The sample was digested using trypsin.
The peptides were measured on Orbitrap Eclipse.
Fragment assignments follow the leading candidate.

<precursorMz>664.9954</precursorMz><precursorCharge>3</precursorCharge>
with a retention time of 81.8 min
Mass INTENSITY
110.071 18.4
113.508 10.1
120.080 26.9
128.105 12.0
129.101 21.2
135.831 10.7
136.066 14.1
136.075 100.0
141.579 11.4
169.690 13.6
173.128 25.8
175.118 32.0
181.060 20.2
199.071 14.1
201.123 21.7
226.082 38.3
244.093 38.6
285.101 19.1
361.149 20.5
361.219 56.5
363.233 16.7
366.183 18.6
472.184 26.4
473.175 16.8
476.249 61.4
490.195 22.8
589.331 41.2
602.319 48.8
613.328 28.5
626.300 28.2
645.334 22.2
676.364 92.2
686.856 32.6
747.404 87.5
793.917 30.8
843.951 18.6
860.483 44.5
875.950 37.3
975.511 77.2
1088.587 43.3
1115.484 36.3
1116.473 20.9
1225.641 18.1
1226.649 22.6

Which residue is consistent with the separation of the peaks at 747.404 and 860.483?
That is a gap of 113.079, so it matches leucine or isoleucine (L/I) (residue mass 113.084).

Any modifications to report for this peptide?
Yes, the peptide is modified: oxidation on M6.

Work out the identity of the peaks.
H immonium	110.071
Y immonium	136.075
internal-SL-CO	173.128
y1	175.118
internal-SL	201.123
b2-H2O	226.082
b2	244.093
internal-M[Oxidation]H	285.101
y3	361.219
y4	476.249
b4-H2O	490.195
y5	589.331
y11++	613.328
y6	676.364
y12++	686.856
y7	747.404
y14++	793.917
y8	860.483
y9	975.511
y10	1088.587
b9-H2O	1115.484
b9-NH3	1116.473
y11	1225.641
y11 isotope	1226.649

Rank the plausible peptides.
ENYTIM[Oxidation]HLDLASLDSVR
P(correct): 99%

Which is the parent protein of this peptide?
Protochlorophyllide reductase, chloroplastic (3PCR, Q01289, Pisum sativum), residues 136 to 152; number of other genes with the same peptide: 1.

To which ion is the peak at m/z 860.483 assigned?
It is y8 at m/z 860.483: the last 8 residues (LASLDSVR), charge 1+.

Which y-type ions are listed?
y1, y3, y4, y5, y6, y7, y8, y9, y10, y11, y12 and y14.